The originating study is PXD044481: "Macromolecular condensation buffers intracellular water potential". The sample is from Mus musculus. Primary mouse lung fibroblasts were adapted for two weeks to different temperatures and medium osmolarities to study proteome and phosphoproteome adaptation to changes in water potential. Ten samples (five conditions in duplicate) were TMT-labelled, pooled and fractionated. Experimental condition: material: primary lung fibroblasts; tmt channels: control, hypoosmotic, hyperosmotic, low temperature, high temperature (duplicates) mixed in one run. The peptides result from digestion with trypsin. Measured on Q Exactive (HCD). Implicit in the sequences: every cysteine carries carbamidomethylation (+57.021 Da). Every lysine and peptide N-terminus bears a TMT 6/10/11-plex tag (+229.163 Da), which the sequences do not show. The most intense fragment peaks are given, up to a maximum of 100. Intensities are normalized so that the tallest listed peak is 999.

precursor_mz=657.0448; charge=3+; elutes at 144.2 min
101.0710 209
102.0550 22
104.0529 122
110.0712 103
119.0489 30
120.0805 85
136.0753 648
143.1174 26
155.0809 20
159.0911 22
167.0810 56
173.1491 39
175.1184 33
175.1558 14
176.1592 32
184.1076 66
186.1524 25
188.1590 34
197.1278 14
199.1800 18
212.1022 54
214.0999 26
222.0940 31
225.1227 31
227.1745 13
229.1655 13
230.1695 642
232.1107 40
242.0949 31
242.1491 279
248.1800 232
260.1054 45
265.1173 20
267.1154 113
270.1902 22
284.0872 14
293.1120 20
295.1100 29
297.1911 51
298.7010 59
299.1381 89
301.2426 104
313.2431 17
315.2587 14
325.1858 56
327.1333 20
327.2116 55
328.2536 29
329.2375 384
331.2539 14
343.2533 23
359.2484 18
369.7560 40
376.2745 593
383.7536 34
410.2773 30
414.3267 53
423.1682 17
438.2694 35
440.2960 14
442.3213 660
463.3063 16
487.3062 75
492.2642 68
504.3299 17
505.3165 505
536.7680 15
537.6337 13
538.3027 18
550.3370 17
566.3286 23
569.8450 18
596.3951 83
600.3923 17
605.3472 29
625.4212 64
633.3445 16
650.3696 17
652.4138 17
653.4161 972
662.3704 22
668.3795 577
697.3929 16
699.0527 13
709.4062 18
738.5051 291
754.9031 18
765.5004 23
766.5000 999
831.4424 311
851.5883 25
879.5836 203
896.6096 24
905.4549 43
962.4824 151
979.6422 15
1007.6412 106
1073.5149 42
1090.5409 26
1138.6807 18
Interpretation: VLPGGILQMYYEK
P(correct): 99%
Alternative assignments: n/a
Formula: C87[13C]8H151N17[15N]2O23S
Precursor error: -1.7 ppm
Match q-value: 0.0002
Source protein: Stonin-1 (Ston1, Q8CDJ8)
Residues: 295-307
Observed mass: 1968.113 Da
Residues whose order the peaks leave open: P3-G4
Assignments:
imm. Q: 101.0710
imm. E: 102.0550
imm. M: 104.0529
imm. Y: 136.0753
internal PG: 155.0809
internal IL-CO: 199.1800
internal PGG: 212.1022
internal IL: 227.1745
whole tag: 230.1695
internal QM-CO: 232.1107
internal LQ: 242.1491
internal QM: 260.1054
internal YE-CO: 265.1173
internal MY-CO: 267.1154
internal YE: 293.1120
internal MY: 295.1100
internal YY-CO: 299.1381
a1: 301.2426
internal LPGG: 325.1858
internal YY: 327.1333
b1: 329.2375
y1-NH3: 359.2484
y1: 376.2745
a2: 414.3267
internal QMY: 423.1682
internal PGGIL: 438.2694
b2: 442.3213
y2-H2O: 487.3062
y2: 505.3165
y6-H2O^2: 536.7680
internal PGGILQ: 566.3286
b4: 596.3951
a5: 625.4212
y3-H2O: 650.3696
b5: 653.4161
y3: 668.3795
a6: 738.5051
b6: 766.5000
y4: 831.4424
a7: 851.5883
b7: 879.5836
y5: 962.4824
a8: 979.6422
b8: 1007.6412
y6-NH3: 1073.5149
y6: 1090.5409
b9: 1138.6807